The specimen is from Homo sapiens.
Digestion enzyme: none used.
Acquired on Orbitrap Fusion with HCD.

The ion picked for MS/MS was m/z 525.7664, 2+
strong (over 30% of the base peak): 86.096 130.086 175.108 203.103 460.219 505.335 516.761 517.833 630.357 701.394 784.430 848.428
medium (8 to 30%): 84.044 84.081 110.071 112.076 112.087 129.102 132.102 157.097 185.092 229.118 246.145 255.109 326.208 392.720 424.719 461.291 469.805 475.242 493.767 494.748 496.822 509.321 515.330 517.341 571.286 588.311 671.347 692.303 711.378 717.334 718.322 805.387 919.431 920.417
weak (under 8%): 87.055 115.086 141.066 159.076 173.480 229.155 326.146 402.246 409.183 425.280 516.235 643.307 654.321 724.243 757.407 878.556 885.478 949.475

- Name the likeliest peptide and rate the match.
  TTM[Oxidation]ADRINL
Match confidence: confident, 99%

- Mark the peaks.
  701.394 y6
848.428 y7
784.430 y7-CH4SO
86.096 imm(L/I)
516.761 precursor-H2O(2+)
175.108 a2
203.103 b2
460.219 b8(2+)
630.357 y5
424.719 y7(2+)
805.387 b7
246.145 y2
515.330 y4
132.102 y1
475.242 y8(2+)
692.303 b6
392.720 y7-CH4SO(2+)
493.767 precursor-CH4SO(2+)
185.092 b2-H2O
229.118 y2-NH3
919.431 b8
112.087 imm(R-NH3)
885.478 y8-CH4SO
949.475 y8
87.055 imm(N)

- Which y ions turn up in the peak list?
  y1, y2, y4, y5, y6, y7 and y8.